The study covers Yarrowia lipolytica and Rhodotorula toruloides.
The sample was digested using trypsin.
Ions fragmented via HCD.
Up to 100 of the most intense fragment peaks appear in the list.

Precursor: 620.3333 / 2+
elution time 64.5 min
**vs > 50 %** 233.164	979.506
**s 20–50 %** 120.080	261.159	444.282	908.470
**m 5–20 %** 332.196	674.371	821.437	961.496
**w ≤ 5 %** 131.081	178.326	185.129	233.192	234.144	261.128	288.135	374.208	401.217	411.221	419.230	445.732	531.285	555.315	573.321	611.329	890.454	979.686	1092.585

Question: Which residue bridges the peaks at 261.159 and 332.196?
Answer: Gap: 71.037 | Match: alanine (A) | Residue mass: 71.037

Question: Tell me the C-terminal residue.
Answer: Lysine, symbol K.

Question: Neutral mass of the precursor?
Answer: The expression (m/z − 1.00728) × 2 evaluates to 1238.652 Da.

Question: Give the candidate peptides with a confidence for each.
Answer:
1. FIASFTEPLSK [confident]

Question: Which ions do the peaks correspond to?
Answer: imm. F 120.080; IA internal 185.129; a2 233.164; y2 234.144; b2 261.159; b3 332.196; b4-H2O 401.217; y7²⁺ 411.221; b4 419.230; y4 444.282; y8-H2O²⁺ 445.732; y5-H2O 555.315; y5 573.321; precursor-H2O²⁺ 611.329; y6 674.371; y7 821.437; y8-H2O 890.454; y8 908.470; y9-H2O 961.496; y9 979.506; y10 1092.585

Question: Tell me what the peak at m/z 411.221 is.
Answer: The ion observed at m/z 411.221 is y7²⁺. It represents the last 7 residues (FTEPLSK), charge 2+.

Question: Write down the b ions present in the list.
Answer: b2, b3 and b4.

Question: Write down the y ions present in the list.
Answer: y2, y4, y5, y6, y7, y8, y9 and y10.